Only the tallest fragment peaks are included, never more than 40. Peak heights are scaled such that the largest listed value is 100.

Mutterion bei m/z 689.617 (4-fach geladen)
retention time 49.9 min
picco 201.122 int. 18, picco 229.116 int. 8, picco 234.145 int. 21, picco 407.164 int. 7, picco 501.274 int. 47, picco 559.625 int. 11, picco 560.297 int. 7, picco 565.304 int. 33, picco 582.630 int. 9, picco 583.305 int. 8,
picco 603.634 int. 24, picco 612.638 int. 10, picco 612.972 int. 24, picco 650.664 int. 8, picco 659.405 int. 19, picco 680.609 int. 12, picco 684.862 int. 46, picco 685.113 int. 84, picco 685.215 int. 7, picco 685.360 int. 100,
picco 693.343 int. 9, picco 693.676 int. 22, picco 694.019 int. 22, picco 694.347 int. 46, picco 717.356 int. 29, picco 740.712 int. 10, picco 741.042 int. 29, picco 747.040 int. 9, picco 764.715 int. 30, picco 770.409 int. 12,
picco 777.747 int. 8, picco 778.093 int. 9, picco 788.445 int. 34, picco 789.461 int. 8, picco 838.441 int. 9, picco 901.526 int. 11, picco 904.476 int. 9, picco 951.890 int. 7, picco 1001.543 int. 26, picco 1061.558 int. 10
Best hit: QGTHITVVSHSRPVGHC(+57.02)LEAAAVLSK as its M+1 isotope
How sure: 0.60
Competing matches: nothing close
Neutral mass: 2754.439 Da (M+1 peak)
Peak labels:
234.145 → y2
407.164 → b4-NH3
565.304 → b16³⁺
659.405 → y7
684.862 → precursor-H2O⁴⁺
685.113 → precursor-NH3⁴⁺
685.360 → precursor-NH3⁴⁺ 13C
770.409 → b15-NH3²⁺
777.747 → y22³⁺
788.445 → y8
838.441 → b16-H2O²⁺
901.526 → y9
1061.558 → y10

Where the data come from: The specimen is from Homo sapiens. The protein sample was treated with trypsin for digestion. Fragmentation was done with HCD.